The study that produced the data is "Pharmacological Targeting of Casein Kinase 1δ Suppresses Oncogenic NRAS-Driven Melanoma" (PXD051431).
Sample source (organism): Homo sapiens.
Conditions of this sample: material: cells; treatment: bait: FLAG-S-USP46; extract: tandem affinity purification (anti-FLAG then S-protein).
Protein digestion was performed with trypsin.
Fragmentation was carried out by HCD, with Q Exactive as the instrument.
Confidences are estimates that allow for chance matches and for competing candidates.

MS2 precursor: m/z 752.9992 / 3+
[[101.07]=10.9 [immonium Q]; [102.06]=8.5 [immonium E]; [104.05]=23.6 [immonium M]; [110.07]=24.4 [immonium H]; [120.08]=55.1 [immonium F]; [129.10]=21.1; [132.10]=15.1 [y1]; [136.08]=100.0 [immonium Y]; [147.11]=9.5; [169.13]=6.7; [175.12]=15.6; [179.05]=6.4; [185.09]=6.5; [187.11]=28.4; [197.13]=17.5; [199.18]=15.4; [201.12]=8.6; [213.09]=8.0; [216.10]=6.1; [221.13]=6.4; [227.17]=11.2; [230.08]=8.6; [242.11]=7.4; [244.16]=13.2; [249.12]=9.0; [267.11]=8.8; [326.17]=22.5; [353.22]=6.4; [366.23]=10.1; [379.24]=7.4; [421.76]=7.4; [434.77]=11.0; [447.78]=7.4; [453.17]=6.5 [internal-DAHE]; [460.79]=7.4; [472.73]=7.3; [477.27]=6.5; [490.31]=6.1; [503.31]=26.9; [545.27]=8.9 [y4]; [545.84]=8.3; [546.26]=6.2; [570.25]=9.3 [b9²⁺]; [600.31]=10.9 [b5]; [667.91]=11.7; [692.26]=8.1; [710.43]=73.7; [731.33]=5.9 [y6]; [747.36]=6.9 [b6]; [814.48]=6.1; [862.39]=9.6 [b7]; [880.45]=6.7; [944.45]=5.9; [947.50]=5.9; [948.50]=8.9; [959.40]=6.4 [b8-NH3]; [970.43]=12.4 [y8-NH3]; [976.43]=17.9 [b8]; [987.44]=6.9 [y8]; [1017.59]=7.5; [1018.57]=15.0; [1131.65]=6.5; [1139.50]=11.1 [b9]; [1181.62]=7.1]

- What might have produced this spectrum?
  KENDLFDNYMQQDAHEFL, confident, 99%